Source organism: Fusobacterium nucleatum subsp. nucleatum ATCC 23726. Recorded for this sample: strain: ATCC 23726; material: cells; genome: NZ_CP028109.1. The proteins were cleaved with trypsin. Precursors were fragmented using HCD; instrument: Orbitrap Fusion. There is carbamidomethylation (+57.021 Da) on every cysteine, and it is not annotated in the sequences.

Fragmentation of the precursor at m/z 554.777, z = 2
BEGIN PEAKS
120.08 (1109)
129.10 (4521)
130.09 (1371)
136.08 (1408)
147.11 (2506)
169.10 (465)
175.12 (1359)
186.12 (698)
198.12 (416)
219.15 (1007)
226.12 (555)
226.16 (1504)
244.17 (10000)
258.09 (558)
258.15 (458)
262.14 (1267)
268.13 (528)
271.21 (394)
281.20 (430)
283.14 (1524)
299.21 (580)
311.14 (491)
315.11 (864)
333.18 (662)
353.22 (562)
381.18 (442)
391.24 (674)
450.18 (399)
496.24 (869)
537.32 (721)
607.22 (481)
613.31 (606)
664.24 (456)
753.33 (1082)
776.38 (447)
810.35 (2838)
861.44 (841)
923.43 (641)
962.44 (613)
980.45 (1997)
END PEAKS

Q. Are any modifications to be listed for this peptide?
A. No.

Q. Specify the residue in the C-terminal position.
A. That is lysine (K).

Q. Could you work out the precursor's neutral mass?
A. Mass (neutral) 1107.539 Da, computed as (m/z − 1.00728) × 2.

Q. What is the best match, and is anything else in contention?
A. KGIGPCYADK
Match probability: 0.99

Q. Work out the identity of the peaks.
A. y1+ at 147.11; y2+ at 262.14; y3+ at 333.18; y4+ at 496.24; y6+ at 753.33; y7+ at 810.35; y8+ at 923.43; y9+ at 980.45; b2+ at 186.12; b3+ at 299.21; b6+ at 613.31; b7+ at 776.38; b9+ at 962.44; y1-H2O+ at 129.10; y1-NH3+ at 130.09; b2-NH3+ at 169.10; b3-H2O+ at 281.20; a3+ at 271.21; int. GPC at 315.11; int. PCYAD at 607.22; imm Y at 136.08

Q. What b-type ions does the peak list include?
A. b2, b3, b6, b7 and b9.

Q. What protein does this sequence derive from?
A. Adenylosuccinate synthetase (purA, O68581), residues 129 to 138.